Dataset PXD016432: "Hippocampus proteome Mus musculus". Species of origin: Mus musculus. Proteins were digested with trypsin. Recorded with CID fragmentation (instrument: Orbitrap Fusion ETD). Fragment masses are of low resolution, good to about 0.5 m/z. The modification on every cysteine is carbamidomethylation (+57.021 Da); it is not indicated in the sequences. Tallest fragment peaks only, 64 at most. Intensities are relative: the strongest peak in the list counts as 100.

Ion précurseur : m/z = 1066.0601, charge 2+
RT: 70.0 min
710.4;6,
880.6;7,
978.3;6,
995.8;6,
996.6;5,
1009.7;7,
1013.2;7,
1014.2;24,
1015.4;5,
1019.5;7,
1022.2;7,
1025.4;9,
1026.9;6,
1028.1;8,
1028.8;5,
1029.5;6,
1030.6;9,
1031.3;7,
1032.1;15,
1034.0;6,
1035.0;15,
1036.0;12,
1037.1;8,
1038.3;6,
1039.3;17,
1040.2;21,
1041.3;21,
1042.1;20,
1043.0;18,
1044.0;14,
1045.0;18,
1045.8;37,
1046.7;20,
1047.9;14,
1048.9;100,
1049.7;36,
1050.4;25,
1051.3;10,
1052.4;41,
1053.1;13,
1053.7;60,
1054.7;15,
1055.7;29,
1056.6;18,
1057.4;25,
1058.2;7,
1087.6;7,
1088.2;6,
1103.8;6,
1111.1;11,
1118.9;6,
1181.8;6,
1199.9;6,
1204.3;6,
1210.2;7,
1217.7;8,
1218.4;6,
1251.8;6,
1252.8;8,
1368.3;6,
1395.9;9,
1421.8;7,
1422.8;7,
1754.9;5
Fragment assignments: no ion series assigned
Plausible peptides: no confident match